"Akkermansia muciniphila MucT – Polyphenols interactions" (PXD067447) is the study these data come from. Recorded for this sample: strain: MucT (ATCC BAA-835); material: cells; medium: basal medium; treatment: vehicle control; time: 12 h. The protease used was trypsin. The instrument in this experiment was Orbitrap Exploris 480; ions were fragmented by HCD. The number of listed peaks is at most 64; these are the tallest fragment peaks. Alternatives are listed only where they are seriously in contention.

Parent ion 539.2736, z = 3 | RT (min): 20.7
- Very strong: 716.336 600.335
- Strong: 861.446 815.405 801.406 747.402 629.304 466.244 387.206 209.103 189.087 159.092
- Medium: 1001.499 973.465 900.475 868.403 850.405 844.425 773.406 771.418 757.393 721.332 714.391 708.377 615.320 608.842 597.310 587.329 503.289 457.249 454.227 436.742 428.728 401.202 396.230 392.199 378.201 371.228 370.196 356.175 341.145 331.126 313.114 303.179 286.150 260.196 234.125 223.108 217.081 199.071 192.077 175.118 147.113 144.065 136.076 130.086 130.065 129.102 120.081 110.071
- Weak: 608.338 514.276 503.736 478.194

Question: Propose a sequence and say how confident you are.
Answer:
#1 RKGDGTWVSYYQR	99%

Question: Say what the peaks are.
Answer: 175.118 y1+, 303.179 y2+, 466.244 y3+, 629.304 y4+, 716.336 y5+, 815.405 y6+, 1001.499 y7+, 457.249 b4+, 514.276 b5+, 615.320 b6+, 801.406 b7+, 401.202 b7++, 900.475 b8+, 286.150 y2-NH3+, 597.310 b6-H2O+, 392.199 b7-H2O++, 587.329 a6+, 773.406 a7+, 136.076 Y immonium, 159.092 W immonium
Looks chimeric with: DTNFPNEIK/2 at m/z 539.26, with 147.113 y1+, 217.081 b2+, 260.196 y2+, 331.126 b3+, 478.194 b4+, 600.335 y5+, 747.402 y6+, 861.446 y7+